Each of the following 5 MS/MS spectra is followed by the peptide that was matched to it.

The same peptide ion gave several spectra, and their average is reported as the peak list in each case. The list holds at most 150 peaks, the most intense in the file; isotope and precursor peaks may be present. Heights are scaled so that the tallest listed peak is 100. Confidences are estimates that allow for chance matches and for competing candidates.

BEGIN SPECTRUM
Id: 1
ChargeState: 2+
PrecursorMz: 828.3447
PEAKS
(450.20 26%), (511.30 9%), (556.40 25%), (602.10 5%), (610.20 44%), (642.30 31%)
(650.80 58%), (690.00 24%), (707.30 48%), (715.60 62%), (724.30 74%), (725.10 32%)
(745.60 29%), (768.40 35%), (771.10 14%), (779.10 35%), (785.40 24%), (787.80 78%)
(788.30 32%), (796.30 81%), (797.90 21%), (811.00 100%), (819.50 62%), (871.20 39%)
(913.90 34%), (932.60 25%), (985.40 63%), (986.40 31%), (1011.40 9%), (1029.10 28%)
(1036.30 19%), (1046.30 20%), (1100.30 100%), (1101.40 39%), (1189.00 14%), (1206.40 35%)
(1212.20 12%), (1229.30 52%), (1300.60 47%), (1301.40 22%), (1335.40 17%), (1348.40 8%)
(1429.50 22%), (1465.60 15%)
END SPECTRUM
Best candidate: LIEAEDNM[+15.9949]NC[+57.0215]QM[+15.9949]R
Confidence in the match: almost certain
Fragment ions:
| m/z | ion |
|---|---|
| 450.20 | y3 |
| 610.20 | y4 |
| 724.30 | y5 |
| 871.20 | y6 |
| 985.40 | y7 |
| 1100.30 | y8 |
| 1229.30 | y9 |
| 1300.60 | y10 |
| 650.80 | y10^2 |
| 1429.50 | y11 |
| 715.60 | y11^2 |
| 556.40 | b5 |
| 785.40 | b7 |
| 1046.30 | b9 |
| 1206.40 | b10 |
| 819.50 | precursor-H2O^2 |
| 986.40 | y7 13C |
| 1101.40 | y8 13C |
| 1301.40 | y10 13C |

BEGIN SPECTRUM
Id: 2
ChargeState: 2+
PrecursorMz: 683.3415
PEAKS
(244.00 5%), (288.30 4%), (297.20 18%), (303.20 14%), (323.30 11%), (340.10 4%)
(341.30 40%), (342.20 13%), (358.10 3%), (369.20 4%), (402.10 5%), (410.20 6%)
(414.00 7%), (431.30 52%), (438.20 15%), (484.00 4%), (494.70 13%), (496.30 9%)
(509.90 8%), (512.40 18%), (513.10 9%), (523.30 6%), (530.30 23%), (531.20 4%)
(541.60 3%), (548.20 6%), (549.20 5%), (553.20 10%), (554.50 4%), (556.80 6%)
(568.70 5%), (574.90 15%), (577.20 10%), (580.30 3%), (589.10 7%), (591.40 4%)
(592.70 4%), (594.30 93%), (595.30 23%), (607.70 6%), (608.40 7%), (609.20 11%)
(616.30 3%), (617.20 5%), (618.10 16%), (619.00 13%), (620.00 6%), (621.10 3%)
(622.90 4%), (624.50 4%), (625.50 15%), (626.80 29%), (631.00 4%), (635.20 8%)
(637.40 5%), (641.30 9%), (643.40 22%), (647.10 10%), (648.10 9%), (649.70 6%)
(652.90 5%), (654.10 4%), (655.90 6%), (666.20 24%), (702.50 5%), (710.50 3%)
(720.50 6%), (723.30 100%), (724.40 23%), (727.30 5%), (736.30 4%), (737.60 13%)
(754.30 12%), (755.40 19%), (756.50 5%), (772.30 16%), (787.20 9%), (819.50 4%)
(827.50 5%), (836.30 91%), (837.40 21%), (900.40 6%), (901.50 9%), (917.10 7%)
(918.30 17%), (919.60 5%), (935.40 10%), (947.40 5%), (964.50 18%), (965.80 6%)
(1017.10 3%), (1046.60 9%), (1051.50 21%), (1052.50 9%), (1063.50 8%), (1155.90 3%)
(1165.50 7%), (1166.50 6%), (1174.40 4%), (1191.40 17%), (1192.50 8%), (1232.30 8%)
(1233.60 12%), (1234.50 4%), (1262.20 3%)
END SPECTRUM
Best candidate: ISNSQLEYQQR
Confidence in the match: almost certain
Fragment ions:
| m/z | ion |
|---|---|
| 303.20 | y2 |
| 431.30 | y3 |
| 594.30 | y4 |
| 723.30 | y5 |
| 836.30 | y6 |
| 964.50 | y7 |
| 1051.50 | y8 |
| 1165.50 | y9 |
| 626.80 | y10^2 |
| 402.10 | b4 |
| 530.30 | b5 |
| 643.40 | b6 |
| 772.30 | b7 |
| 935.40 | b8 |
| 1063.50 | b9 |
| 819.50 | y6-NH3 |
| 297.20 | b3-H2O |
| 754.30 | b7-H2O |
| 755.40 | b7-NH3 |
| 531.20 | b5 13C |
| 595.30 | y4 13C |
| 724.40 | y5 13C |
| 756.50 | b7-NH3 13C |
| 837.40 | y6 13C |
| 1052.50 | y8 13C |
| 1166.50 | y9 13C |

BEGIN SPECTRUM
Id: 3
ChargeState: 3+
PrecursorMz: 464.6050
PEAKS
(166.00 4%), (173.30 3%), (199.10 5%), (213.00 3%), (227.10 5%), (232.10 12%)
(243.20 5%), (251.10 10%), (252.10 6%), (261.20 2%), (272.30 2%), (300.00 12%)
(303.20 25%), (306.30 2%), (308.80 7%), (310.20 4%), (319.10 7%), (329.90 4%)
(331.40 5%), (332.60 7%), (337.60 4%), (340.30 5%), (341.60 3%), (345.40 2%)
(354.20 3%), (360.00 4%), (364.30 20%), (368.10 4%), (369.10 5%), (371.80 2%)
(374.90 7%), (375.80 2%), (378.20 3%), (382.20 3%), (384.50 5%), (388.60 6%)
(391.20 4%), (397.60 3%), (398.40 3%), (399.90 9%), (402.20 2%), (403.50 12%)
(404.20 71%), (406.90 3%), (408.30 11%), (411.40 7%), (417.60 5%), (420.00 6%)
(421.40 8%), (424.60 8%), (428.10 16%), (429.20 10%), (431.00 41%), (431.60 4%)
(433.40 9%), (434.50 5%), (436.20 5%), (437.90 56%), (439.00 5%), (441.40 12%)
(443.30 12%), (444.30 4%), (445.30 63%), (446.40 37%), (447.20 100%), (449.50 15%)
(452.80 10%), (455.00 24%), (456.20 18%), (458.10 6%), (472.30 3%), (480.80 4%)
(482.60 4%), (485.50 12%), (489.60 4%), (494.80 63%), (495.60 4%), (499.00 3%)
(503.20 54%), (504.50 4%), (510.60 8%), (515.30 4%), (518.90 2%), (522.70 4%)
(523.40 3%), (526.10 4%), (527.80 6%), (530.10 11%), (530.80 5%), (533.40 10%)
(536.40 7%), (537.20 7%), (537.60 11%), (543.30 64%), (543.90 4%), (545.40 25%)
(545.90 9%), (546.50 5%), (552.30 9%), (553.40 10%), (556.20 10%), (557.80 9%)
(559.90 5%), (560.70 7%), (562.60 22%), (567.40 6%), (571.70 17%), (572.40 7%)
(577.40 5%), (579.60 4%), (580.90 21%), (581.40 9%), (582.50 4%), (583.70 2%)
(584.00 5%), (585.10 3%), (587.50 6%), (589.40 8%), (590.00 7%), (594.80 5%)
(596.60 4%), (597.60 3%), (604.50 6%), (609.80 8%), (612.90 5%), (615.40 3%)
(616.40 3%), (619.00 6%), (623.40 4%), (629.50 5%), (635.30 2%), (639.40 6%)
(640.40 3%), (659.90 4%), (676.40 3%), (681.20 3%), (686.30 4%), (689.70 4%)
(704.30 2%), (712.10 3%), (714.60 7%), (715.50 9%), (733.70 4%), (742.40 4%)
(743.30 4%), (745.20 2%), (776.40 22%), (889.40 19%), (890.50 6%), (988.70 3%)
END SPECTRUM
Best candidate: LHPTLDVLVTAGR
Confidence in the match: almost certain
Fragment ions:
| m/z | ion |
|---|---|
| 232.10 | y2 |
| 303.20 | y3 |
| 404.20 | y4 |
| 503.20 | y5 |
| 715.50 | y7 |
| 251.10 | b2 |
| 776.40 | b7 |
| 889.40 | b8 |
| 445.30 | b8^2 |
| 494.80 | b9^2 |
| 545.40 | b10^2 |
| 580.90 | b11^2 |
| 571.70 | y11^2 or b11-H2O^2 |
| 890.50 | b8 13C |

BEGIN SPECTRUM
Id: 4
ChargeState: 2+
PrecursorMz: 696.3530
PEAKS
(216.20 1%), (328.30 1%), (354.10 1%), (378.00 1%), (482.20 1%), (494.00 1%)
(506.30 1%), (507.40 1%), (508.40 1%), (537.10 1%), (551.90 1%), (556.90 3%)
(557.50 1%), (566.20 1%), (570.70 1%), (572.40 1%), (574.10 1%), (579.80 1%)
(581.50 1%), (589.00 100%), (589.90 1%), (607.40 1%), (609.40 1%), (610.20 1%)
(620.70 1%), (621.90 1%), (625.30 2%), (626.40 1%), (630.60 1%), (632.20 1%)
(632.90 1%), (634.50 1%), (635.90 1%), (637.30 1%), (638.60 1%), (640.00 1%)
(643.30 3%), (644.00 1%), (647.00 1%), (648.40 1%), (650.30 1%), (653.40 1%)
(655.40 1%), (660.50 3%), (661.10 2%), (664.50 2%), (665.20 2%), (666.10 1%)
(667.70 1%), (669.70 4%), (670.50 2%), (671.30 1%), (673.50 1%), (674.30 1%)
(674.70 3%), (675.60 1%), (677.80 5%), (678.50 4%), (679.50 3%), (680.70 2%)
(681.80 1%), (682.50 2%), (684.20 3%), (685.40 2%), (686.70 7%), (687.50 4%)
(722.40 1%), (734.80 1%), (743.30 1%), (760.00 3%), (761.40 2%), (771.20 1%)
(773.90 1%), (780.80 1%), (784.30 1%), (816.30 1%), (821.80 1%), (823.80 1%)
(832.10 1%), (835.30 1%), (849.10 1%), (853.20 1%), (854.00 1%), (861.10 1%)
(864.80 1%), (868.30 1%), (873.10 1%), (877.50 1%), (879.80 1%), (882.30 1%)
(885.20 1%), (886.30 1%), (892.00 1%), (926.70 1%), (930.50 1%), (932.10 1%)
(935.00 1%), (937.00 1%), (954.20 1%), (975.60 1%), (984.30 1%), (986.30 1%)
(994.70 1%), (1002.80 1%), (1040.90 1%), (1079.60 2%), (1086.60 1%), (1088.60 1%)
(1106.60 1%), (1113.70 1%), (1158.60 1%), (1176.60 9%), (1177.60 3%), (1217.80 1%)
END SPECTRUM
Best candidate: SQPPFLTDM[+15.9949]ALR
Confidence in the match: highly likely
Fragment ions:
| m/z | ion |
|---|---|
| 1176.60 | y10 |
| 589.00 | y10^2 |
| 1177.60 | y10 13C |

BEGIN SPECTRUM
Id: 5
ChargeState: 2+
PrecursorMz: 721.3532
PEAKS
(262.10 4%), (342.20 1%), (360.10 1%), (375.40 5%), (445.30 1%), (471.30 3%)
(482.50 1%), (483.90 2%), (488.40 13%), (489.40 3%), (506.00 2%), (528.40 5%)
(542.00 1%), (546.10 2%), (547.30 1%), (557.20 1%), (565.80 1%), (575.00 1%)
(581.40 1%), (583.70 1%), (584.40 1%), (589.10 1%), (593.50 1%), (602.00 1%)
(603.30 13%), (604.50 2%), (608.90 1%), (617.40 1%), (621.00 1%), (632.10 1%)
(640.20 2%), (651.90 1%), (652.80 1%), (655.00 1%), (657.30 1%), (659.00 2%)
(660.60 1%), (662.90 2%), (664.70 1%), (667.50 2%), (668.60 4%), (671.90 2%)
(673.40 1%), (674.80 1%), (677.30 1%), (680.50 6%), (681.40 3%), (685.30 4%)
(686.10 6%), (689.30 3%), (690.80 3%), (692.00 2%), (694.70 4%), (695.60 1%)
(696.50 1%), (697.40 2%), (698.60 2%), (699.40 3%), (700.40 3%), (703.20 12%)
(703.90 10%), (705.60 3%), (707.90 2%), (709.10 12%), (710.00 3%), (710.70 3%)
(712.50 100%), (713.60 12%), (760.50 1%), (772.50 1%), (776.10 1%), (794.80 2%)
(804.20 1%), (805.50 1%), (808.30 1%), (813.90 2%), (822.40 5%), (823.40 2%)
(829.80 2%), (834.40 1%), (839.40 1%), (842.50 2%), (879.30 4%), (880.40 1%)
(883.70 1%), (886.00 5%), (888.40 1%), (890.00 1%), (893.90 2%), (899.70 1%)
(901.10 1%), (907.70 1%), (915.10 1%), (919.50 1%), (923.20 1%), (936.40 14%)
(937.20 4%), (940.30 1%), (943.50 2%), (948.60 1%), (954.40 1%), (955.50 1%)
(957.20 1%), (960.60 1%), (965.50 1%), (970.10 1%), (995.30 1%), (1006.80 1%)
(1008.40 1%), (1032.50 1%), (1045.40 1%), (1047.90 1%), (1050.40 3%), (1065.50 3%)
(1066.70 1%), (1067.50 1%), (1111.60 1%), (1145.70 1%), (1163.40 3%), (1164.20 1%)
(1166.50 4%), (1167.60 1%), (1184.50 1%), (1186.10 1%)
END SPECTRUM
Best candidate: QM[+15.9949]TEGYIDLLSR
Confidence in the match: almost certain
Fragment ions:
| m/z | ion |
|---|---|
| 262.10 | y2 |
| 488.40 | y4 |
| 603.30 | y5 |
| 879.30 | y7 |
| 936.40 | y8 |
| 1065.50 | y9 |
| 1166.50 | y10 |
| 471.30 | y4-NH3 |
| 699.40 | y6-NH3 |
| 546.10 | b5-NH3 |
| 709.10 | b6-NH3 |
| 822.40 | b7-NH3 |
| 1050.40 | b9-NH3 |
| 1163.40 | b10-NH3 |
| 712.50 | precursor-H2O^2 |
| 489.40 | y4 13C |
| 710.00 | b6-NH3 13C |
| 823.40 | b7-NH3 13C |
| 880.40 | y7 13C |
| 1066.70 | y9 13C |
| 1167.60 | y10 13C |

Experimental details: The sample was sourced from Schizosaccharomyces pombe. Peptide fragmentation: CID. MS2 resolution: low (0.5 m/z tolerance).